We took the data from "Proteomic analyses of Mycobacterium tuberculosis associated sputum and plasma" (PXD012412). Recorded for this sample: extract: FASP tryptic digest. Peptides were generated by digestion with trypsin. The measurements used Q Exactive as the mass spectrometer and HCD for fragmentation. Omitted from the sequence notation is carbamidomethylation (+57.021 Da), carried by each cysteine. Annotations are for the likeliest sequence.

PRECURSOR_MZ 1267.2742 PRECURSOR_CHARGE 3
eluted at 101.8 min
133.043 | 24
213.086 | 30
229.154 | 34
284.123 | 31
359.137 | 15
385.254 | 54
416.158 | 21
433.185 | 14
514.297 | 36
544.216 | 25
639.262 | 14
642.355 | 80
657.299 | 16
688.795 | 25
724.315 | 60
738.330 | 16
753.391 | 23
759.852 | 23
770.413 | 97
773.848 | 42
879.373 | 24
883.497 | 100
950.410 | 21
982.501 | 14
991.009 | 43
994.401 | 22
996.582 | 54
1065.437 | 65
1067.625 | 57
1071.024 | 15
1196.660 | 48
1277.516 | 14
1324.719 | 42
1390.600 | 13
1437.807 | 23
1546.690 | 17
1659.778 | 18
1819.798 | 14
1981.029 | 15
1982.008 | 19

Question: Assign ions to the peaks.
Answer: 229.15 is y2; 385.25 is y3; 514.30 is y4; 642.36 is y5; 770.41 is y6; 883.50 is y7; 996.58 is y8; 1067.63 is y9; 1196.66 is y10; 1324.72 is y11; 1437.81 is y12; 991.01 is y17++; 1071.02 is y18++; 284.12 is b3; 879.37 is b9; 950.41 is b10; 1065.44 is b11; 1277.52 is b13; 639.26 is b13++; 1390.60 is b14; 724.32 is b15++; 1546.69 is b16; 773.85 is b16++; 1659.78 is b17; 1819.80 is b18; 753.39 is y6-NH3; 982.50 is y17-NH3++; 213.09 is int(PD); 359.14 is int(CPT); 416.16 is int(CPTG); 544.22 is int(PTGCQ); 657.30 is int(PTGCQL); 133.04 is C(cam) immonium

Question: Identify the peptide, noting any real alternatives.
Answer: {"APDAGGCLHADPDLGVLCPTGCQLQEALLQQERPI": "99%"}

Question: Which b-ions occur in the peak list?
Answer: b3, b9, b10, b11, b13, b14, b15, b16, b17 and b18.